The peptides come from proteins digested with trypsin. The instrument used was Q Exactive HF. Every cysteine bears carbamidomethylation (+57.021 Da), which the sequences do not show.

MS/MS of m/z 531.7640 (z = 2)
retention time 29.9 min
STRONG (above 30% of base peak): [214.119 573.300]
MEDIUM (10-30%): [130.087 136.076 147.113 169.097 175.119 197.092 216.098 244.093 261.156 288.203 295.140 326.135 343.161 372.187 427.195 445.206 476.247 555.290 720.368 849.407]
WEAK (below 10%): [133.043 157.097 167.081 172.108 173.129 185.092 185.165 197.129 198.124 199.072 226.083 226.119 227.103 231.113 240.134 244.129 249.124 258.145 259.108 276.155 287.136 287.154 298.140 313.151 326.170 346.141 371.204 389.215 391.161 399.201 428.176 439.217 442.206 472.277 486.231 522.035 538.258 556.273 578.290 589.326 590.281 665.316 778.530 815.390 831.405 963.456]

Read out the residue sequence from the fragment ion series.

Precursor m/z 531.7640 at 2+ works out to 1061.513 Da neutral mass.

y ions read from the C-terminal end; the starting point is water plus a proton (19.018):
y1 147.113: +128.095 = K
y2 261.156: +114.043 = N
y3 389.215: +128.059 = Q
y4 476.247: +87.032 = S
y5 573.300: +97.053 = P
y6 720.368: +147.068 = F
y7 849.407: +129.039 = E
y8 963.456: +114.049 = N
What is left from the last y ion to MH+: 99.06 = V

In the b series, reading runs from the N-terminus and begins at a proton (1.007):
b2 214.119: +213.112 = a mass that would fit G + R, or N + V
b3 343.161: +129.042 = E

The matched sequence, VNEFPSQNK, has a theoretical mass of 1061.514 Da.

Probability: 0.99
What each peak is:
  147.11 y1
  261.16 y2
  389.22 y3
  476.25 y4
  573.30 y5
  287.15 y5(2+)
  720.37 y6
  849.41 y7
  963.46 y8
  214.12 b2
  343.16 b3
  130.09 y1-NH3
  244.13 y2-NH3
  371.20 y3-H2O
  372.19 y3-NH3
  555.29 y5-H2O
  556.27 y5-NH3
  831.41 y7-H2O
  197.09 b2-NH3
  326.14 b3-NH3
  157.10 int PS-CO
  167.08 int PS-H2O
  185.09 int PS
  216.10 int SQ
  226.08 int NE-H2O
  244.09 int NE
  295.14 int PSQ-H2O
  313.15 int PSQ
  391.16 int NEF
  427.20 int PSQN